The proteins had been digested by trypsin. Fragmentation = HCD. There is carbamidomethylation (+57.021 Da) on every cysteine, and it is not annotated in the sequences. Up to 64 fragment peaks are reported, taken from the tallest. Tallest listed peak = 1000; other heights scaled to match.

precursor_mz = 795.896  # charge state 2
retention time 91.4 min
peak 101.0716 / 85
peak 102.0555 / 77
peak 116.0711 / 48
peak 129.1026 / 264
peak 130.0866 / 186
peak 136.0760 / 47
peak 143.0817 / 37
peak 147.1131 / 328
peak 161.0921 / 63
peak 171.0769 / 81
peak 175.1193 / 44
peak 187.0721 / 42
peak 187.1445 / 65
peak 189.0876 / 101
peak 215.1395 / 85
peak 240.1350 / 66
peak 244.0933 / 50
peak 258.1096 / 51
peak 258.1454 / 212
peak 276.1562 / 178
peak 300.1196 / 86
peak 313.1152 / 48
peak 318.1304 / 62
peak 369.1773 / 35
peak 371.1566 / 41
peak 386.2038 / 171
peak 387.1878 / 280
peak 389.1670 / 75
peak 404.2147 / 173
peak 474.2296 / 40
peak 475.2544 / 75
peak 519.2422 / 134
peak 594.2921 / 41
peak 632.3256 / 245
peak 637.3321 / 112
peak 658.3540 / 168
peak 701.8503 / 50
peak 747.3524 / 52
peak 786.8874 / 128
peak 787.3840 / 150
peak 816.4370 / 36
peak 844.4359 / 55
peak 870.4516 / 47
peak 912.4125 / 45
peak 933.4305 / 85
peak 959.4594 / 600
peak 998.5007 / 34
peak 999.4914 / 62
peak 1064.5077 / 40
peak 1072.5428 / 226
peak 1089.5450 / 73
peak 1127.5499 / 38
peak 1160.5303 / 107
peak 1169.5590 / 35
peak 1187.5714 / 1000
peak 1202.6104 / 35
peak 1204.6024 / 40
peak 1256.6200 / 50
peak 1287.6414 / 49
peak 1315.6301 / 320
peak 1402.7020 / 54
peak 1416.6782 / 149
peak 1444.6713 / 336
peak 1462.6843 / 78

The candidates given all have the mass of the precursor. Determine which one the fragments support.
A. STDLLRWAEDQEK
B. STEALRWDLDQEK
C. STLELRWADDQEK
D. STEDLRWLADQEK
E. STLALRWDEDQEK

Answer B: STEALRWDLDQEK. Compare the matched b and y ions: 12 for A, 22 for B, 12 for C, 14 for D and 12 for E.

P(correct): 0.99
Annotated peaks:
imm Q 101.0716
imm E 102.0555
y1-H2O 129.1026
y1-NH3 130.0866
y1 147.1131
a2 161.0921
b2-H2O 171.0769
b2 189.0876
internal-DQ 244.0933
internal-QE 258.1096
y2-H2O 258.1454
y2 276.1562
b3-H2O 300.1196
b3 318.1304
b4-H2O 371.1566
y3-H2O 386.2038
y3-NH3 387.1878
b4 389.1670
y3 404.2147
y4 519.2422
b10^2 594.2921
y5 632.3256
y10^2 637.3321
b6 658.3540
y11^2 701.8503
y6 747.3524
parent-H2O^2 786.8874
parent-NH3^2 787.3840
a7 816.4370
b7 844.4359
y7 933.4305
b8 959.4594
b9 1072.5428
b10-H2O 1169.5590
b10 1187.5714
y9 1202.6104
y10-NH3 1256.6200
a11 1287.6414
b11 1315.6301
y11 1402.7020
a12 1416.6782
b12 1444.6713